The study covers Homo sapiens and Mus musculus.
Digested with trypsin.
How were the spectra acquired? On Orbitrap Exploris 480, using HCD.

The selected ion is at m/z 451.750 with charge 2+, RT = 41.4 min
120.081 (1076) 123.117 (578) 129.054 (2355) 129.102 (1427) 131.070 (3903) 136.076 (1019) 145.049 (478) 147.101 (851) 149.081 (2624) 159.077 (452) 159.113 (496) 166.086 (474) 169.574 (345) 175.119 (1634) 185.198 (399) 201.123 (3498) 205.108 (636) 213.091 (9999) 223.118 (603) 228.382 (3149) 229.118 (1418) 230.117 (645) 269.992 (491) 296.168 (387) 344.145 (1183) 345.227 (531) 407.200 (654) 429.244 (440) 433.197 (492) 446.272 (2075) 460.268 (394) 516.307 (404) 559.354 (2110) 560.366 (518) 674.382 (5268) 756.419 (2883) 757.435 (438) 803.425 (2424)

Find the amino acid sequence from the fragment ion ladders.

Converting the precursor at m/z 451.750 (2+) to neutral mass gives 901.485 Da.

y ions: C-terminus first, starting mass water plus a proton (19.018):
y1 175.119: +156.101 = R
y3 345.227: +170.108 = tentatively A + V, or G + L/I, order unknown
y4 446.272: +101.045 = T
y5 559.354: +113.082 = L/I
y6 674.382: +115.028 = D
y7 803.425: +129.043 = E
How far from the last y ion to MH+? 99.07 = V

b-ion series, N-terminus onward, starting at 1.007 (a proton):
b2 229.118: +228.111 = tentatively D + L/I, or E + V, or M + P, order unknown
b3 344.145: +115.027 = D

These singly charged ions give only part of the sequence: VEDLT[170.108]R. Each L may be isoleucine.

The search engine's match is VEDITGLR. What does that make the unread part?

GL weighs 170.106, for the gap of 170.108.
Peptide mass: 901.487 Da (calculated).

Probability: 0.99
Fragment matches:
175.119 y1
201.123 a2
229.118 b2
344.145 b3
345.227 y3
429.244 y4-NH3
446.272 y4
559.354 y5
674.382 y6
803.425 y7